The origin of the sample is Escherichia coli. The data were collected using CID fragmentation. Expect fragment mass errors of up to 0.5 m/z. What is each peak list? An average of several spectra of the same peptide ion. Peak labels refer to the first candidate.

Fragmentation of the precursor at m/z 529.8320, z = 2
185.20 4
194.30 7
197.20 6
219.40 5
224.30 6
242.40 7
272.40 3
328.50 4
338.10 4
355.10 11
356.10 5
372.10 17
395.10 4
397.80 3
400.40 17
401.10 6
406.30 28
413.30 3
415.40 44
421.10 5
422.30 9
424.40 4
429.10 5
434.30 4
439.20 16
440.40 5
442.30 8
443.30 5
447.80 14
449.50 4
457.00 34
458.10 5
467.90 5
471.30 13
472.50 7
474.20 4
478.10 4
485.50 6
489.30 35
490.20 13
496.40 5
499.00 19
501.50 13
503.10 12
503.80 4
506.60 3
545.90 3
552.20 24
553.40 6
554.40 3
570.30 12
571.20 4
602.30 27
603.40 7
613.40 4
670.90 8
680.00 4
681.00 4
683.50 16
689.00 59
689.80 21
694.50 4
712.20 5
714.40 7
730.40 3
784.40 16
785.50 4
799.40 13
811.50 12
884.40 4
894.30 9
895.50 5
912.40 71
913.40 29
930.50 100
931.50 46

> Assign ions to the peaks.
489.30 y5, 602.30 y6, 689.00 y7, 930.50 y9, 570.30 b5, 683.50 b6, 784.40 b7, 912.40 b9, 471.30 y5-H2O, 799.40 y8-H2O, 400.40 y8-H2O++, 439.20 b4-H2O, 552.20 b5-H2O, 440.40 b4-H2O iso1, 490.20 y5 iso1, 571.20 b5 iso1, 603.40 y6 iso1, 785.50 b7 iso1, 913.40 b9 iso1, 931.50 y9 iso1

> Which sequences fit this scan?
KLQSLLTAGK, 99%

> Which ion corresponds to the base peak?
At m/z 930.50: y9, corresponding to the last 9 residues (LQSLLTAGK), charge 1+.

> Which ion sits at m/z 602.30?
The ion observed at m/z 602.30 is y6. It represents the last 6 residues (LLTAGK), charge 1+.

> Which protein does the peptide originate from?
Uncharacterized protein YiiQ (yiiQ, P32160), residues 146 to 155.